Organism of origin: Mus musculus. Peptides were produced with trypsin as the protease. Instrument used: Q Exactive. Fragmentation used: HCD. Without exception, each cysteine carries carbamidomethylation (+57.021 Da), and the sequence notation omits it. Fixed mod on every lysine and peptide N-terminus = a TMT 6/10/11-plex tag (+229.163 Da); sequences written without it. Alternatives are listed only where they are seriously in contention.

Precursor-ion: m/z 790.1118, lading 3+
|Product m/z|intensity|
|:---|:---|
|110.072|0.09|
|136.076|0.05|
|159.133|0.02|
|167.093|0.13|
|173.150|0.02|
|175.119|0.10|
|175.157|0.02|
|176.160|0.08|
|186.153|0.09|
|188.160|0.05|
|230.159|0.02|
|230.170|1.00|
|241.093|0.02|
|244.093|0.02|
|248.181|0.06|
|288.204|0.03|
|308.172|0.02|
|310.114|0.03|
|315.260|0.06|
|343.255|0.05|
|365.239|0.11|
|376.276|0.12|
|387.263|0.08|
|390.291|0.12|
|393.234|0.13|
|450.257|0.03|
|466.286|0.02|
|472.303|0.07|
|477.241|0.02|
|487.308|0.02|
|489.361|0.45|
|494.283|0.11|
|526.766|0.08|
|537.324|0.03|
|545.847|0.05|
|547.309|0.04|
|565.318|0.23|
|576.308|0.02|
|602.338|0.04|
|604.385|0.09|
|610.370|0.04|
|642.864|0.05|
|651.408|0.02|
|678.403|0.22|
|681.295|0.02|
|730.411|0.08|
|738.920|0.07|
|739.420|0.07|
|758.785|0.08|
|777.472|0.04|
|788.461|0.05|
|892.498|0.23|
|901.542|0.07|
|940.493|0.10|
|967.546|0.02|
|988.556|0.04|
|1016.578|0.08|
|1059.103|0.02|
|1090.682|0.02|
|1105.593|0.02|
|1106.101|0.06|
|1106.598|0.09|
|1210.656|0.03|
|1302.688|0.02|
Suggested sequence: no reliable match
Observed mass: 2367.314 Da